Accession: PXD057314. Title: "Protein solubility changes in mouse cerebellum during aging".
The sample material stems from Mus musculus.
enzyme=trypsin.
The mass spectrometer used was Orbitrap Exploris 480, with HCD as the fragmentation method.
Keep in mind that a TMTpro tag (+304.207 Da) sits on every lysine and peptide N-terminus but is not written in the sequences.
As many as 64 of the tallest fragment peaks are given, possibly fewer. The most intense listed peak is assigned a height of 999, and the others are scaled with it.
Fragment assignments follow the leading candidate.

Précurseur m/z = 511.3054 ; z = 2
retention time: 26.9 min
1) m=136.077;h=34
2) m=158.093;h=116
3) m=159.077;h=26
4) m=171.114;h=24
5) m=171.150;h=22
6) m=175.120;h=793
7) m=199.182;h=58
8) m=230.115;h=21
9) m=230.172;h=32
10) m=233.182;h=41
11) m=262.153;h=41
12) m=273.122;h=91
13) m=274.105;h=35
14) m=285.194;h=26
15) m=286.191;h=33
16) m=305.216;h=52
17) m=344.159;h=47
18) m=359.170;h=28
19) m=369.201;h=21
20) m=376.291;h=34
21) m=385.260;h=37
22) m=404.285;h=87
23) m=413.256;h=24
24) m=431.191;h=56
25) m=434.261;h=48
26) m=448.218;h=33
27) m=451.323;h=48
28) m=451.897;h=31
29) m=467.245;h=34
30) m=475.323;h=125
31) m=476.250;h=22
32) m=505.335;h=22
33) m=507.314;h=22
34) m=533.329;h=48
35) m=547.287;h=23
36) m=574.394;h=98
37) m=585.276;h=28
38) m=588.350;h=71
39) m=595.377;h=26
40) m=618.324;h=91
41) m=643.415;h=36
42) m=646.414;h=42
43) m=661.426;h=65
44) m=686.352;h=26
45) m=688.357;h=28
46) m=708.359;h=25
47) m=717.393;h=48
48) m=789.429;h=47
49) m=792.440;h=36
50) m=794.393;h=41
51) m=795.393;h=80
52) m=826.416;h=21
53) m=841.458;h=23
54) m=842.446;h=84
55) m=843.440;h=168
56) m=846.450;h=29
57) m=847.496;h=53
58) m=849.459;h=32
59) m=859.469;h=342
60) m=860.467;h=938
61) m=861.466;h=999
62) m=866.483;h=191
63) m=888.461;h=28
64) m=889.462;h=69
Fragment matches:
- 175.120: y1 +R
- 448.218: y4 +SAD
- 547.287: y5 +V
- 618.324: y6 +A
- 404.285: b1 +V
- 475.323: b2 +A
- 574.394: b3 +V
- 661.426: b4 +S
- 847.496: b6 +AD
- 158.093: y1-17
- 273.122: y2-17
- 344.159: y3-17
- 431.191: y4-17
- 643.415: b4-18
- 376.291: a1
- 274.105: internal SAD
- 305.216: tag ion
Assignment: VAVSADR, probability 99%
PTMs: only the fixed ones
Elemental formula: C37[13C]7H77N11[15N]2O14
Theoretical neutral mass: 1020.5888 Da
Bonds covered: 5 of 6